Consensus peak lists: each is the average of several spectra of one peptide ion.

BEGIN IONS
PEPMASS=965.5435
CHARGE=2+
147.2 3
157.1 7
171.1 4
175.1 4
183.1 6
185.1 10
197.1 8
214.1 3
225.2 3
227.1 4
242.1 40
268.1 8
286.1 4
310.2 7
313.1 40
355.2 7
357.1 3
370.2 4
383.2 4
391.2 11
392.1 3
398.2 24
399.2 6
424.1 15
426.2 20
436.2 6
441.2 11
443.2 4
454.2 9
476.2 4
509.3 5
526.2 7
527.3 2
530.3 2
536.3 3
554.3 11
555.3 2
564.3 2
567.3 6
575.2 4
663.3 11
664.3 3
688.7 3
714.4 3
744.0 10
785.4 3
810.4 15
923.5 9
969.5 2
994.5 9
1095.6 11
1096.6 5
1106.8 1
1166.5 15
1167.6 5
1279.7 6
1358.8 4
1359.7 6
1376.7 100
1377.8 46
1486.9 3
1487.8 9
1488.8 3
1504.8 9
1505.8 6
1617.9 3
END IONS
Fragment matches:
ion	m/z
y1	147.2
a3	214.1
b3	242.1
b4	313.1
y3	391.2
y3 isotope	392.1
a5	398.2
b5	426.2
a6	526.2
b6-H2O	536.3
b6	554.3
b6 isotope	555.3
y5-NH3	575.2
y6	663.3
y6 isotope	664.3
y14-H2O++	744.0
y7	810.4
y8	923.5
y9	994.5
y10	1095.6
y10 isotope	1096.6
y11	1166.5
y11 isotope	1167.6
y12	1279.7
y13-H2O	1358.8
y13-NH3	1359.7
y13	1376.7
y13 isotope	1377.8
y14-H2O	1486.9
y14-NH3	1487.8
y14-NH3 isotope	1488.8
y14	1504.8
y14 isotope	1505.8
y15	1617.9
Candidates, best first:
- AGLALQPIATAIFANSPFK (99%)
PTMs: none
Formula: C91H144N22O24
Theoretical neutral mass: 1929.0724 Da
Explained intensity: 73%
Bonds covered: 13 of 18
Order not fixed by the main ion series: A1-L3, A14-S16, P17-F18

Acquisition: The sample was obtained from Zea mays. The data were collected using HCD fragmentation. Fragment m/z values are accurate only to about 0.5.